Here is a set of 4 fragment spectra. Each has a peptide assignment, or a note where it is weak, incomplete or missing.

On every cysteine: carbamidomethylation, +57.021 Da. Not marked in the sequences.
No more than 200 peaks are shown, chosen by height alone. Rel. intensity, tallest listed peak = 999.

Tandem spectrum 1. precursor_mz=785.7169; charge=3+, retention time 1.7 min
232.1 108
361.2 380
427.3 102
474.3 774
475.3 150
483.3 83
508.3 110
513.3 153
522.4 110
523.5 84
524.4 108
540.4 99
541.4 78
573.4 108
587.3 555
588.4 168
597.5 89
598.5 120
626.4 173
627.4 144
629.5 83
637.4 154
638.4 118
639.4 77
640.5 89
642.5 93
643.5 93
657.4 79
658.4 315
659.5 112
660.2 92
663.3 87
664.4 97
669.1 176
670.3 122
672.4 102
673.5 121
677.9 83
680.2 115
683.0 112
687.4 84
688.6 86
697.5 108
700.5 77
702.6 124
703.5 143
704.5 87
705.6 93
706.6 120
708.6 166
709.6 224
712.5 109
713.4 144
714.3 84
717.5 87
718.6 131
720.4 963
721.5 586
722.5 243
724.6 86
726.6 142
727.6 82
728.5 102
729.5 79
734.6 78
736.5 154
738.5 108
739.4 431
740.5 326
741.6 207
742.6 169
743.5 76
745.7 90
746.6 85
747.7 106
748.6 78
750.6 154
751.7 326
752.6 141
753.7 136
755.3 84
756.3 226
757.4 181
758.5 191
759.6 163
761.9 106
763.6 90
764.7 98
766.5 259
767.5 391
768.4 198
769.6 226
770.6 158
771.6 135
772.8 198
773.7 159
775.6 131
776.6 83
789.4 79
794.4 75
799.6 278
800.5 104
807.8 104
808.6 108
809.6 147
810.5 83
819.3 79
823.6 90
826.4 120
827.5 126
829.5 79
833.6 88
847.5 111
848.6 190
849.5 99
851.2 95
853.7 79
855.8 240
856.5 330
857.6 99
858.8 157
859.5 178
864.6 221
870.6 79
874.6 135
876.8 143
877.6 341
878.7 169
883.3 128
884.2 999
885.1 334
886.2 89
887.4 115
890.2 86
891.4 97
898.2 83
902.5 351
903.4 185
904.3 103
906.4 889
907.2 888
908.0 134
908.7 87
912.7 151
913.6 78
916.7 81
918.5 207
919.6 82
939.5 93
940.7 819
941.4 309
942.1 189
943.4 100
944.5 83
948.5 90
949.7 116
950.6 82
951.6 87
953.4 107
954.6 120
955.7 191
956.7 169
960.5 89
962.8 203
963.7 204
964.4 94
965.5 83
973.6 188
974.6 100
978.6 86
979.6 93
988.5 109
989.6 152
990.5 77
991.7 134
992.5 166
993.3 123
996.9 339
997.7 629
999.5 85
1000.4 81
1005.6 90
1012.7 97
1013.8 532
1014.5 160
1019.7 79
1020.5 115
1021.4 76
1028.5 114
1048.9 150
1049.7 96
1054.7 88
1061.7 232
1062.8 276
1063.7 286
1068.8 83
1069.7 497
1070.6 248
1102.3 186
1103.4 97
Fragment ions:
- y(2) +GR, 232.1
- y(3) +E, 361.2
- y(4) +I, 474.3
- y(5) +L, 587.3
- y(6) +A, 658.4
- y(7) +M, 789.4
- y(8) +E, 918.5
- y(9) +A, 989.6
- y(15)++, 864.6
- y(19)++, 1069.7
- b(5), 513.3
- b(7) +LL, 739.4
- b(8) +Y, 902.5
- b(9) +A, 973.6
- b(15)++, 848.6
- b(16)++ +A, 884.2
- b(17)++ +L, 940.7
- b(18)++ +I, 996.9
- b(6) or y(11)++, 626.4
- y(4) 13C, 475.3
- y(5) 13C, 588.4
- y(6) 13C, 659.5
- b(8) 13C, 903.4
- y(8) 13C, 919.6
- b(9) 13C, 974.6
- y(9) 13C, 990.5
Likeliest peptide: TNPAELLYAEDFAEMALIEGR as its M+2 isotope
Confidence: 99%
Lower-ranked matches: nothing close
Intensity explained: 23%
Order taken from the database: T1-N2, P3-E5, E10-F12, G20-R21

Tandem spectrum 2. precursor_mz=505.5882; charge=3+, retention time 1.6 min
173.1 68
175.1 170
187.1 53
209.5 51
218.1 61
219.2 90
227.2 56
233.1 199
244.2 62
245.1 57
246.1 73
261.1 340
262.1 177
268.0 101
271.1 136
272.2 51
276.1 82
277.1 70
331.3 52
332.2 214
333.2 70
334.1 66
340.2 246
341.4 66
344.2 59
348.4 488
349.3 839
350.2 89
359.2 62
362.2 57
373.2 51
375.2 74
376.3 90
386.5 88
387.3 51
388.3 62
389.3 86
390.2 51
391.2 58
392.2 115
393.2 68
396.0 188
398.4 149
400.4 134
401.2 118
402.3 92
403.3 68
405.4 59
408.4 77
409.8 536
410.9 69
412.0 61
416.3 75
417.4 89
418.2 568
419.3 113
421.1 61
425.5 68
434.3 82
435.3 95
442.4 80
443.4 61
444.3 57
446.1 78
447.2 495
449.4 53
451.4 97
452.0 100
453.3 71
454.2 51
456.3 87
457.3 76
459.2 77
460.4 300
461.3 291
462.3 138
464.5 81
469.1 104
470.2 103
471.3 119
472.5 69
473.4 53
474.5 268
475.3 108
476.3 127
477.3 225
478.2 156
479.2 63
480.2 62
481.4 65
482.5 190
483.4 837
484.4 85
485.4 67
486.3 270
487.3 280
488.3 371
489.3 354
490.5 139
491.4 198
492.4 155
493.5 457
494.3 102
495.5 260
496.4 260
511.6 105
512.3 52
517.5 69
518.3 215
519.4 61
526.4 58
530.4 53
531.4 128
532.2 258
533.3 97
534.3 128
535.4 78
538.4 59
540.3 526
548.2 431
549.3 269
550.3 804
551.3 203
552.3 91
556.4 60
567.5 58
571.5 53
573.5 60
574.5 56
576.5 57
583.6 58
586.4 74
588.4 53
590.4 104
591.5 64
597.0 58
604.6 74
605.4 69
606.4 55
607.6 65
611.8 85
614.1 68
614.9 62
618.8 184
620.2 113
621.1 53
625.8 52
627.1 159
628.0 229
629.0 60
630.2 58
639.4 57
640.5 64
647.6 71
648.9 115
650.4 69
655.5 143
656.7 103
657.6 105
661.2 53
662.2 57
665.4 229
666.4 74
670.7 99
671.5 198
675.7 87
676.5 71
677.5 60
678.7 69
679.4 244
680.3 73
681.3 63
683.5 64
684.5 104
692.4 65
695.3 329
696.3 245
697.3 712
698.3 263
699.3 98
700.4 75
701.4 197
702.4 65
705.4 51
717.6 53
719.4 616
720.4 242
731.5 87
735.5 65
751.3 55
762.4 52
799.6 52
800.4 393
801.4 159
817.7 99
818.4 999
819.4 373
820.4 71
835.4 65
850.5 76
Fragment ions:
- y(2) +AK, 218.1
- y(5) +GGW[+31.9898], 550.3
- y(6) +F, 697.3
- y(6)++, 349.3
- y(11)++, 628.0
- b(2) +LF, 261.1
- b(3) +T, 362.2
- b(5) +ID, 590.4
- b(6) +E, 719.4
- b(7) +V, 818.4
- b(7)++, 409.8
- b(8)++ +F, 483.4
- b(10)++ +GG, 540.3
- y(3)-H2O, 418.2
- y(5)-H2O, 532.2
- a(2), 233.1
- y(12)++ or b(6)-H2O, 701.4
- y(3)-H2O 13C, 419.3
- y(5)-H2O 13C, 533.3
- y(5) 13C, 551.3
- y(6) 13C, 698.3
- b(6) 13C, 720.4
- b(7) 13C, 819.4
Likeliest peptide: LFTIDEVFGGW[+31.9898]AK
Confidence: 85%
Lower-ranked matches: nothing close
Precursor mass error: -1.7 ppm
Intensity explained: 32%
Order taken from the database: L1-F2, I4-D5, A12-K13

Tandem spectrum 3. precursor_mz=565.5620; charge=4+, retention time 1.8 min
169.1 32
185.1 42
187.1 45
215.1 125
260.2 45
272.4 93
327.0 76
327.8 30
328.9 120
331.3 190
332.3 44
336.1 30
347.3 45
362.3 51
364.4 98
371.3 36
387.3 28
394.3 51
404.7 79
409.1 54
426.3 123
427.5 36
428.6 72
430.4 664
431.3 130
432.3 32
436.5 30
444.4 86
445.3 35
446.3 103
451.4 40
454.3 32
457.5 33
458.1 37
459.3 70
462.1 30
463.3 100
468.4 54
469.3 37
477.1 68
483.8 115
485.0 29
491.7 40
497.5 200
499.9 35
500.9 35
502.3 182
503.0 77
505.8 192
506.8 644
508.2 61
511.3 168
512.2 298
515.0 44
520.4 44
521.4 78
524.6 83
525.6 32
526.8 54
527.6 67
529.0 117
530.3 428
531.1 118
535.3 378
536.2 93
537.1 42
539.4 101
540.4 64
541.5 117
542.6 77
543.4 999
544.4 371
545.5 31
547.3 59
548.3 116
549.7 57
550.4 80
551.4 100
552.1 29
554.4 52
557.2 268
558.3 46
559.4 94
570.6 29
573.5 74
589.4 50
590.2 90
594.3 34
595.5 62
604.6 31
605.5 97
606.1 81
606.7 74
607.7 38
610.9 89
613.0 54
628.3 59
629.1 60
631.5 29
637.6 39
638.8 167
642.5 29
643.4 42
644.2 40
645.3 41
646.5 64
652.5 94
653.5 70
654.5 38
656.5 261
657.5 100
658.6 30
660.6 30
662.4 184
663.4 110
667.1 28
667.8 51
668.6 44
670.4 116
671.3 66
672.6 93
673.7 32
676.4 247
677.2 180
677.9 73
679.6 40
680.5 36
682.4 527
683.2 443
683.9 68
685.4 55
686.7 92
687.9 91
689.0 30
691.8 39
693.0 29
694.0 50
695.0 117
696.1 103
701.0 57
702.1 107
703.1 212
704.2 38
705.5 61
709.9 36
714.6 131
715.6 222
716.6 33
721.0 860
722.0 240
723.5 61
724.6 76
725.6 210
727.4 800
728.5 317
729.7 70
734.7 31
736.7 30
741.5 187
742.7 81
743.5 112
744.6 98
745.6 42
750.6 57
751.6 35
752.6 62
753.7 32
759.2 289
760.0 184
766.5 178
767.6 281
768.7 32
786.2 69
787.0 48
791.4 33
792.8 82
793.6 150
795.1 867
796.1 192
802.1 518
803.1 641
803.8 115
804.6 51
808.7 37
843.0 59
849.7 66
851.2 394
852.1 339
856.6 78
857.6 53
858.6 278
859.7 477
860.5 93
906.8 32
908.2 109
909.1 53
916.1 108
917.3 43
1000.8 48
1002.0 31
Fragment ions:
- y(2) +LK, 260.2
- y(3) +A, 331.3
- y(4) +V, 430.4
- y(5) +L, 543.4
- y(6) +L, 656.5
- y(8) +EA, 856.6
- y(18)+++, 682.4
- b(2) +VD, 215.1
- b(6), 677.2
- b(12)++, 702.1
- b(13)++ +E, 766.5
- b(14)++ +A, 802.1
- b(14)+++, 535.3
- b(15)++ +L, 858.6
- y(7) or y(13)++, 727.4
- y(4) 13C, 431.3
- y(5) 13C, 544.4
- y(6) 13C, 657.5
- y(8) 13C, 857.6
Likeliest peptide: VDFEADKLKENLEALLVALK as its M+1 isotope
Confidence: 45%
Lower-ranked matches: VDFEADKLKEN[+0.9840]LEALLVALK, probability 35%
A deamidated peptide is hard to tell from a heavier isotope of the unmodified one.

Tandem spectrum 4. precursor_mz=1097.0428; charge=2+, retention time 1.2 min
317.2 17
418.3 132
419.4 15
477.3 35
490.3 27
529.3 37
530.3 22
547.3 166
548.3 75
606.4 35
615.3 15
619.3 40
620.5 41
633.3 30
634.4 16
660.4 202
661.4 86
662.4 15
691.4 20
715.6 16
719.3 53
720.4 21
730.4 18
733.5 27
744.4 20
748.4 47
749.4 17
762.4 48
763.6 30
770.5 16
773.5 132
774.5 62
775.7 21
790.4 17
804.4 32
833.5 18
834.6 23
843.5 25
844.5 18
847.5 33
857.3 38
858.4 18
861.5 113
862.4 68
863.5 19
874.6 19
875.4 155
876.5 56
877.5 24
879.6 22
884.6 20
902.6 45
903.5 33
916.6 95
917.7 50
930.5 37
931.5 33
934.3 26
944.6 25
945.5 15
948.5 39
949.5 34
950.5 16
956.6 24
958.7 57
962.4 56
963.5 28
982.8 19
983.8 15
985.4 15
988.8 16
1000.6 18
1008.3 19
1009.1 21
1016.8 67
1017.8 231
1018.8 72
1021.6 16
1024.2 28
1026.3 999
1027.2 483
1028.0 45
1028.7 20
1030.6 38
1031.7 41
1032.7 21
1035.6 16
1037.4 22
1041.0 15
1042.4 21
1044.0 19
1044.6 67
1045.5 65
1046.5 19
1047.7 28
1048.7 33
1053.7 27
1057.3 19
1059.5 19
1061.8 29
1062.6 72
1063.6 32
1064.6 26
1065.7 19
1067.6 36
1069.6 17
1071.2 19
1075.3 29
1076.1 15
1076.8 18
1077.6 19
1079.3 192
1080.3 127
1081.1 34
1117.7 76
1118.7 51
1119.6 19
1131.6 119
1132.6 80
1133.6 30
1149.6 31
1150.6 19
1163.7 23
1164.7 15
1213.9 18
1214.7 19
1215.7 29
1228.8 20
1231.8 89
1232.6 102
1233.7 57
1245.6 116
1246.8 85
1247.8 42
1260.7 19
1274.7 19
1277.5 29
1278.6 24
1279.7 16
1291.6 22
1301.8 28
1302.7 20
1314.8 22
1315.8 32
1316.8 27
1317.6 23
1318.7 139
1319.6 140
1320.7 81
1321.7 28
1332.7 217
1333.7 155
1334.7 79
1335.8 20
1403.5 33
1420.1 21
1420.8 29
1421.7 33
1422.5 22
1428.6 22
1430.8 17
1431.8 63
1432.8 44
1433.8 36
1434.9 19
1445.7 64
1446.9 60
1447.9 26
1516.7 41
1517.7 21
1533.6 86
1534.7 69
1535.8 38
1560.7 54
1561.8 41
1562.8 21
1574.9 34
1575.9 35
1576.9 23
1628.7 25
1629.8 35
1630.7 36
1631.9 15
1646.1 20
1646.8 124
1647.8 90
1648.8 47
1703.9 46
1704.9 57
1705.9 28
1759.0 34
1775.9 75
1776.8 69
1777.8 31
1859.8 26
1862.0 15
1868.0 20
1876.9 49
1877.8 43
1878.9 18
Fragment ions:
- y(4), 418.3
- y(5) +E, 547.3
- y(6) +L, 660.4
- y(7) +L, 773.5
- y(8) +E[+14.0157], 916.6
- y(9) +Q, 1044.6
- y(10) +S, 1131.6
- y(11) +N, 1245.6
- y(12) +S, 1332.7
- y(13) +L, 1445.7
- y(14) +E, 1574.9
- y(15) +E, 1703.9
- y(18)++ +PSY, 1026.3
- b(5), 490.3
- b(6) +E, 619.3
- b(7) +E, 748.4
- b(8) +L, 861.5
- b(9) +S, 948.5
- b(10) +N, 1062.6
- b(11) +S, 1149.6
- b(12) +Q, 1277.5
- b(13) +E[+14.0157], 1420.8
- b(14) +L, 1533.6
- b(15) +L, 1646.8
- b(16) +E, 1775.9
- b(17) +T, 1876.9
- y(5)-H2O, 529.3
- y(12)-H2O, 1314.8
- b(9)-H2O, 930.5
- b(13)-NH3, 1403.5
- b(14)-NH3, 1516.7
- b(15)-NH3, 1629.8
- b(17)-NH3, 1859.8
- y(4) 13C, 419.4
- y(5) 13C, 548.3
- y(6) 13C, 661.4
- b(7) 13C, 749.4
- y(7) 13C, 774.5
- b(8) 13C, 862.4
- y(8) 13C, 917.7
- b(10) 13C, 1063.6
- b(11) 13C, 1150.6
- y(11) 13C, 1246.8
- b(12) 13C, 1278.6
- y(12) 13C, 1333.7
- y(13) 13C, 1446.9
- b(14)-NH3 13C, 1517.7
- b(14) 13C, 1534.7
- y(14) 13C, 1575.9
- b(15)-NH3 13C, 1630.7
- b(15) 13C, 1647.8
- y(15) 13C, 1704.9
- b(16) 13C, 1776.8
- b(17) 13C, 1877.8
Likeliest peptide: AAPSYEELSNSQE[+14.0157]LLETGIK
Confidence: 90%
Lower-ranked matches: nothing close
Precursor mass error: -6.3 ppm
Intensity explained: 45%
Order taken from the database: P3-Y5, G18-K20

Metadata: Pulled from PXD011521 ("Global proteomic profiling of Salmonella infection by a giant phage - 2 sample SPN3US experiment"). The proteins underwent trypsin digestion. Measured on LTQ Orbitrap Velos. The fragment scans are low resolution (about ±0.5 m/z).